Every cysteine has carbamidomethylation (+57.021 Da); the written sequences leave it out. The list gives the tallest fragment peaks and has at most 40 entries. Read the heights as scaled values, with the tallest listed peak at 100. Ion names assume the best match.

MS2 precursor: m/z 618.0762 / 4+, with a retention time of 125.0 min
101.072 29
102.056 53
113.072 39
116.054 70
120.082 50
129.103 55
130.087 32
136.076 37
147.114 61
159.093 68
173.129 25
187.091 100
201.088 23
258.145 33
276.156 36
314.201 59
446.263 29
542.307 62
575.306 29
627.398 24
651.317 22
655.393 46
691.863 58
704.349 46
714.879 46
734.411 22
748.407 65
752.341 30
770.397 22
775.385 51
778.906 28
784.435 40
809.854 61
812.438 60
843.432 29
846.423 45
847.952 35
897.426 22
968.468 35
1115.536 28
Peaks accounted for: y1 = 147.11, y2 = 276.16, y4 = 446.26, y5 = 575.31, y6 = 704.35, y7 = 775.39, y8 = 846.42, y13++ = 714.88, y14++ = 778.91, y15++ = 843.43, b5 = 542.31, b6 = 655.39, b7 = 784.44, b12++ = 691.86, b13++ = 748.41, b14++ = 812.44, b15++ = 847.95, y1-H2O = 129.10, y1-NH3 = 130.09, y2-H2O = 258.15, y14-NH3++ = 770.40, a2 = 173.13, a6 = 627.40, internal AE = 201.09, Q immonium = 101.07, E immonium = 102.06
Peptide call: SLRGQLEEQGRQLQAAEEAVEK (confidence 0.99)
Mods: none
Formula: C102H173N33O38
Calculated mass: 2468.2619 Da
Precursor error: +5.6 ppm
Protein: FYVE and coiled-coil domain-containing protein 1 (FYCO1, Q9BQS8)
Location: 1027-1048
Protein's organism: Homo sapiens
Measured neutral mass: 2468.276 Da
Residues whose order the peaks leave open: S1-Q5, G10-Q12, A19-V20

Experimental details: Material from Homo sapiens was analysed. Conditions of this sample: method: Q Exactive, LC-MS/MS. Protein cleavage by trypsin. Acquired with HCD fragmentation.